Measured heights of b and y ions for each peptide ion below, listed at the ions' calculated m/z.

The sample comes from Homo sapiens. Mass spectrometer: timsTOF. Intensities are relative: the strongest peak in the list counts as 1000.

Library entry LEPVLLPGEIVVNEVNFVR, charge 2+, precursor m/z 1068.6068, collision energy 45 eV
243.134 | 580 b_2
439.255 | 502 b_4
535.299 | 344 y_4
552.339 | 446 b_5
634.367 | 215 y_5
665.423 | 1000 b_6
948.540 | 385 b_9
1471.790 | 385 y_13
1584.874 | 287 y_14

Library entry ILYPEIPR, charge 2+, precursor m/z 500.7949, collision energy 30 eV
227.175 | 183 b_2
272.172 | 124 y_2
385.256 | 80 y_3
514.298 | 223 y_4
611.351 | 1000 y_5
774.414 | 215 y_6
887.499 | 122 y_7

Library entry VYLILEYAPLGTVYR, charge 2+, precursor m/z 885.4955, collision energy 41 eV
263.139 | 187 b_2
376.223 | 915 b_3
489.307 | 536 b_4
538.298 | 110 y_4
595.320 | 195 y_5
602.391 | 297 b_5
708.404 | 68 y_6
731.434 | 332 b_6
805.457 | 992 y_7
876.494 | 332 y_8
894.497 | 125 b_7
965.534 | 159 b_8
1039.557 | 1000 y_9
1168.600 | 402 y_10
1281.684 | 314 y_11
1394.768 | 130 y_12

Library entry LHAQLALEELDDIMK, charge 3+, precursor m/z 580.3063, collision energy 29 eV
251.150 | 407 b_2
322.187 | 411 b_3
391.237 | 487 y_3
450.246 | 102 b_4
503.272 | 302 b_9++
506.264 | 392 y_4
553.276 | 328 y_9++
563.330 | 223 b_5
621.291 | 1000 y_5
634.367 | 502 b_6
645.336 | 313 y_11++
734.375 | 521 y_6
744.884 | 392 y_13++
747.451 | 441 b_7
863.418 | 275 y_7
876.494 | 483 b_8
992.461 | 536 y_8
1005.536 | 226 b_9
1105.545 | 344 y_9

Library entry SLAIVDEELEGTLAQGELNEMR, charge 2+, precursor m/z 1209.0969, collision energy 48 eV
385.245 | 681 b_4
435.202 | 1000 y_3
484.313 | 708 b_5
549.245 | 597 y_4
599.340 | 361 b_6
662.329 | 812 y_5
728.383 | 625 b_7
791.372 | 424 y_6
848.393 | 535 y_7
857.425 | 639 b_8
970.509 | 549 b_9
976.452 | 896 y_8
1047.489 | 826 y_9
1099.552 | 493 b_10
1156.573 | 375 b_11
1160.573 | 479 y_10
1257.621 | 382 b_12
1261.620 | 736 y_11
1318.642 | 319 y_12
1447.685 | 465 y_13
1560.769 | 375 y_14
1569.801 | 368 b_15

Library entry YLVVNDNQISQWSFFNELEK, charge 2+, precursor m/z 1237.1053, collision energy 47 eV
276.155 | 207 y_2
277.155 | 776 b_2
376.223 | 1000 b_3
389.239 | 888 y_3
475.292 | 604 b_4
518.282 | 535 y_4
589.334 | 517 b_5
632.325 | 724 y_5
704.361 | 698 b_6
779.393 | 629 y_6
818.404 | 345 b_7
926.462 | 483 y_7
946.463 | 811 b_8
1013.494 | 759 y_8
1059.547 | 586 b_9
1199.573 | 854 y_9
1274.638 | 535 b_11
1327.632 | 216 y_10
1414.664 | 612 y_11
1460.717 | 509 b_12
1527.748 | 431 y_12
1547.749 | 250 b_13
1655.806 | 319 y_13